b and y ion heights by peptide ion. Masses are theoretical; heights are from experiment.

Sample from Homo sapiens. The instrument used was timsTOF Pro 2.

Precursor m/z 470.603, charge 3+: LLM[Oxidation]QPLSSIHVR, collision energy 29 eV
[227.175,45] "b2+"
[262.669,32] "y4++"
[274.187,27] "y2+"
[306.185,21] "y5++"
[349.701,18] "y6++"
[374.211,31] "b3+"
[411.246,84] "y3+"
[454.769,27] "y8++"
[502.269,61] "b4+"
[518.799,20] "y9++"
[524.330,15] "y4+"
[592.316,26] "y10++"
[599.322,22] "b5+"
[611.362,50] "y5+"
[698.394,100] "y6+"
[712.406,12] "b6+"
[811.478,18] "y7+"
[908.531,54] "y8+"
[1036.590,16] "y9+"

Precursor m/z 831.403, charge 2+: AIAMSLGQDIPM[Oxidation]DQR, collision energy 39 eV
[303.178,87] "y2+"
[418.204,100] "y3+"
[644.344,43] "b7+"
[662.293,58] "y5+"
[775.377,57] "y6+"
[1000.513,50] "b10+"
[1075.484,39] "y9+"
[1188.568,46] "y10+"
[1359.628,70] "b13+"

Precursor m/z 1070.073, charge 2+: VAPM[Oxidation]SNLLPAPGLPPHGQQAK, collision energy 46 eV
[531.289,83] "y5+"
[842.444,68] "b8+"
[862.453,34] "y8+"
[1129.611,72] "y11+"
[1297.701,100] "y13+"

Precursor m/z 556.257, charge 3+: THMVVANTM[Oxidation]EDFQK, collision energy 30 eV
[370.154,70] "b3+"
[422.240,45] "y3+"
[469.223,67] "b4+"
[537.267,50] "y4+"
[639.328,50] "b6+"
[649.308,47] "y11++"
[666.309,50] "y5+"
[753.371,57] "b7+"
[813.345,100] "y6+"
[1198.541,37] "y10+"

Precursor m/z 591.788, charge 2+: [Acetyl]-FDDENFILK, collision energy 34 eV
[260.197,100] "y2+"
[305.113,77] "b2+"
[373.281,98] "y3+"
[420.140,68] "b3+"
[520.349,46] "y4+"
[549.183,67] "b4+"
[634.392,45] "y5+"
[663.226,51] "b5+"
[763.435,58] "y6+"
[810.294,41] "b6+"
[878.462,72] "y7+"
[923.378,34] "b7+"

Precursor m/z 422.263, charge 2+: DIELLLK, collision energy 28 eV
[260.197,49] "y2+"
[358.161,50] "b3+"
[373.281,59] "y3+"
[486.365,12] "y4+"
[615.408,100] "y5+"

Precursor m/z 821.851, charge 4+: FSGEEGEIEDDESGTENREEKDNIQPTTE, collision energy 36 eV
[249.108,60] "y2+"
[421.172,81] "b4+"
[447.209,68] "y4+"
[550.214,58] "b5+"
[607.236,27] "b6+"
[736.278,35] "b7+"
[849.362,54] "b8+"
[930.932,47] "y16++"
[978.405,46] "b9+"
[991.398,69] "b18++"
[1096.483,100] "y19++"
[1208.459,74] "b11+"